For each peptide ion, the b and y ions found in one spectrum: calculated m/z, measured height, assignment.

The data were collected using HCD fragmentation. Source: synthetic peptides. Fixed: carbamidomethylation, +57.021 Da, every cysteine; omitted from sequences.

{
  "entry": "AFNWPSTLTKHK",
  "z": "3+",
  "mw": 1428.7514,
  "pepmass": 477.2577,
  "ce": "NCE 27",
  "data": [[147.113,8,"y1"],[219.113,51,"b2"],[284.172,12,"y2"],[333.156,18,"b3"],[364.227,4,"y6^2"],[407.743,3,"y7^2"],[412.267,4,"y3"],[456.269,100,"y8^2"],[513.314,11,"y4"],[519.235,3,"b4"],[549.309,60,"y9^2"],[606.330,88,"y10^2"],[626.398,5,"y5"],[679.864,18,"y11^2"],[727.446,10,"y6"],[814.478,13,"y7"],[911.531,99,"y8"]]
}

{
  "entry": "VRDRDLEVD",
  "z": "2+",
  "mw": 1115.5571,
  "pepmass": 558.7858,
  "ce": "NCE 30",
  "data": [[134.045,6,"y1"],[233.113,21,"y2"],[256.177,8,"b2"],[264.156,4,"b4^2"],[321.670,97,"b5^2"],[371.204,22,"b3"],[378.212,7,"b6^2"],[442.733,100,"b7^2"],[475.240,8,"y4"],[492.267,63,"b8^2"],[509.252,9,"y8^2"],[642.332,14,"b5"],[746.368,15,"y6"],[861.395,13,"y7"]]
}

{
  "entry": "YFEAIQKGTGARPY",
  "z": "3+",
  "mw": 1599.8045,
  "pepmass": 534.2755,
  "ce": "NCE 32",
  "data": [[182.081,61,"y1"],[279.134,26,"y2"],[311.139,33,"b2"],[425.233,20,"y8^2"],[435.235,13,"y3"],[440.182,9,"b3"],[489.262,16,"y9^2"],[506.272,4,"y4"],[511.219,6,"b4"],[545.804,22,"y10^2"],[563.294,23,"y5"],[581.322,55,"y11^2"],[645.844,100,"y12^2"],[664.341,17,"y6"],[719.378,59,"y13^2"],[721.363,78,"y7"],[849.458,39,"y8"],[977.516,20,"y9"],[1090.600,3,"y10"],[1161.637,3,"y11"]]
}

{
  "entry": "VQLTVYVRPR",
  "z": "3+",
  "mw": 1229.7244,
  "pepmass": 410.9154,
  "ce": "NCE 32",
  "data": [[175.119,7,"y1"],[228.134,17,"b2"],[264.174,1,"y4^2"],[272.172,12,"y2"],[345.706,13,"y5^2"],[395.240,15,"y6^2"],[428.273,4,"y3"],[445.764,45,"y7^2"],[480.287,4,"b8^2"],[502.306,100,"y8^2"],[527.341,6,"y4"],[566.335,31,"y9^2"],[690.405,17,"y5"],[789.473,8,"y6"],[890.521,9,"y7"]]
}

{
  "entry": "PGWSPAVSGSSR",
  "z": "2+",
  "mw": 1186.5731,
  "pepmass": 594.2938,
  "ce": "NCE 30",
  "data": [[155.081,11,"b2"],[175.119,5,"y1"],[341.161,20,"b3"],[380.701,12,"y8^2"],[406.204,4,"y4"],[424.217,3,"y9^2"],[428.193,30,"b4"],[493.237,15,"y5"],[592.305,7,"y6"],[596.283,2,"b6"],[663.342,8,"y7"],[695.351,3,"b7"],[760.395,100,"y8"],[847.427,41,"y9"],[1033.506,11,"y10"],[1090.528,18,"y11"]]
}

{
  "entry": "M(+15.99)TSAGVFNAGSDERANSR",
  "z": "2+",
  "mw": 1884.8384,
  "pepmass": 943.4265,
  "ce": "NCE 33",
  "data": [[175.119,28,"y1"],[249.090,24,"b2"],[262.151,12,"y2"],[376.194,8,"y3"],[447.231,32,"y4"],[531.750,36,"y10^2"],[588.771,12,"y11^2"],[603.332,24,"y5"],[732.375,100,"y6"],[740.350,8,"y14^2"],[775.869,24,"y15^2"],[819.385,60,"y16^2"],[869.909,20,"y17^2"],[934.434,36,"y8"],[991.455,16,"y9"],[1062.492,12,"y10"],[1323.604,8,"y12"]]
}

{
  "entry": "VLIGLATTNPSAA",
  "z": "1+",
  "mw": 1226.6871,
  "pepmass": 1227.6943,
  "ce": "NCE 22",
  "data": [[345.177,14,"y4"],[383.265,3,"b4"],[459.220,10,"y5"],[496.349,7,"b5"],[560.267,5,"y6"],[567.386,20,"b6"],[661.315,23,"y7"],[668.434,22,"b7"],[732.352,17,"y8"],[769.482,21,"b8"],[845.436,3,"y9"],[883.525,100,"b9"],[902.458,17,"y10"],[980.578,6,"b10"],[1015.542,10,"y11"],[1067.609,10,"b11"],[1138.647,32,"b12"]]
}

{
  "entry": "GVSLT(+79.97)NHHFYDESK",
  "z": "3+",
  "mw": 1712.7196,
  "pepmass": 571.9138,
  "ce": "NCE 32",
  "data": [[147.113,34,"y1"],[157.097,72,"b2"],[234.145,100,"y2"],[244.129,22,"b3"],[363.187,32,"y3"],[463.206,12,"y7^2"],[478.214,28,"y4"],[531.736,21,"y8^2"],[588.757,35,"y9^2"],[641.278,39,"y5"],[779.322,53,"y12^2"],[788.346,51,"y6"],[925.405,60,"y7"],[926.388,30,"b8"],[1062.464,18,"y8"],[1176.507,7,"y9"]]
}